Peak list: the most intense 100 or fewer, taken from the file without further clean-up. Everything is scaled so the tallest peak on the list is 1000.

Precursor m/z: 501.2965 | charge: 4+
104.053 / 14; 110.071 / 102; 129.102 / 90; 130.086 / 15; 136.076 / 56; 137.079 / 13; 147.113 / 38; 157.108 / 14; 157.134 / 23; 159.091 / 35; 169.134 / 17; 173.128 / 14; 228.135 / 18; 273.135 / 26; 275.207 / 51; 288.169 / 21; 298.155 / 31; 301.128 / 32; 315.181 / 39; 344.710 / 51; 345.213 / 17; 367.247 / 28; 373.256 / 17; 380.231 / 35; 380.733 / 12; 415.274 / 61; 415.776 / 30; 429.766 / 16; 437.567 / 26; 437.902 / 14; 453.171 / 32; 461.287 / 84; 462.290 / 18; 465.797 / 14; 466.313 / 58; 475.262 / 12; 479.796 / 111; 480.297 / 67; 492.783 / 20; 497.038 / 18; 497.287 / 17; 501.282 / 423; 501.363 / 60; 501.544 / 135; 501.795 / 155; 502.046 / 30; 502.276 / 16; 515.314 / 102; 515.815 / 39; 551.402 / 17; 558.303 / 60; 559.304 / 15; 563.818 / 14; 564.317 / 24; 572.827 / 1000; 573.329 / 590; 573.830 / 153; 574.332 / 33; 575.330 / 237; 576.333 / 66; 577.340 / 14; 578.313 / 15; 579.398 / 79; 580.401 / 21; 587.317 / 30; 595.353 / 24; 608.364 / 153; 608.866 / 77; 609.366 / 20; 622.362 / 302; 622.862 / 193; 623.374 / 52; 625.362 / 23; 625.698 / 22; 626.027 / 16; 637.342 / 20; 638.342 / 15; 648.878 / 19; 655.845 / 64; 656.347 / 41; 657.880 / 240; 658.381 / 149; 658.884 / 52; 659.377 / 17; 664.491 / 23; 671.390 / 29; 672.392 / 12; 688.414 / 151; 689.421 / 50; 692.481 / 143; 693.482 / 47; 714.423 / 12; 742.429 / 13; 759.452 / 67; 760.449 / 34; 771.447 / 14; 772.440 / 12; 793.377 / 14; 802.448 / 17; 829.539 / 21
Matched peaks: 147.113 is y1 | 275.207 is y2 | 461.287 is y3 | 575.330 is y4 | 288.169 is y4++ | 688.414 is y5 | 344.710 is y5++ | 759.452 is y6 | 380.231 is y6++ | 429.766 is y7++ | 587.317 is y10++ | 655.845 is y11++ | 437.567 is y11+++ | 475.262 is y12+++ | 367.247 is b3 | 466.313 is b4 | 579.398 is b5 | 692.481 is b6 | 829.539 is b7 | 415.274 is b7++ | 479.796 is b8++ | 515.314 is b9++ | 572.827 is b10++ | 622.362 is b11++ | 657.880 is b12++ | 714.423 is b13++ | 771.447 is b14++ | 129.102 is y1-H2O | 130.086 is y1-NH3 | 558.303 is y4-NH3 | 671.390 is y5-NH3 | 742.429 is y6-NH3 | 578.313 is y10-H2O++ | 563.818 is b10-H2O++ | 564.317 is b10-NH3++ | 648.878 is b12-H2O++ | 551.402 is a5 | 664.491 is a6 | 497.038 is precursor-NH3++++ | 228.135 is internal LN | 273.135 is internal NW-CO | 301.128 is internal NW | 315.181 is internal WK | 453.171 is internal HEAD | 110.071 is imm. H | 159.091 is imm. W | 345.213 is y5++ isotope | 380.733 is y6++ isotope | 415.776 is b7++ isotope | 437.902 is y11+++ isotope | 462.290 is y3 isotope | 480.297 is b8++ isotope | 497.287 is precursor-NH3++++ isotope | 515.815 is b9++ isotope | 559.304 is y4-NH3 isotope | 573.329 is b10++ isotope | 573.830 is b10++ 2nd isotope | 574.332 is b10++ 3rd isotope | 576.333 is y4 isotope | 577.340 is y4 2nd isotope | 580.401 is b5 isotope | 622.862 is b11++ isotope | 656.347 is y11++ isotope | 658.381 is b12++ isotope | 658.884 is b12++ 2nd isotope | 672.392 is y5-NH3 isotope | 689.421 is y5 isotope | 693.482 is b6 isotope | 760.449 is y6 isotope
Peptide: RPIVLLHEADVALNWKK
Chance of being right: 0.99
Mods: none
Elemental formula: C93H152N26O23
Calculated mass: 2001.1524 Da
Bond coverage: 14 of 16
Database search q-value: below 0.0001
Species: Akkermansia muciniphila
Precursor neutral mass: 2001.157 Da
Residues whose order the peaks leave open: R1-I3

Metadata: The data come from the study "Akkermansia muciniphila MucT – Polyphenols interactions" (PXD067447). Species: Akkermansia muciniphila ATCC BAA-835. Recorded for this sample: strain: MucT (ATCC BAA-835); material: cells; medium: basal medium; treatment: vehicle control; time: 12 h. Proteins were subjected to digestion with trypsin. Fragmentation by HCD; spectra measured on Orbitrap Exploris 480.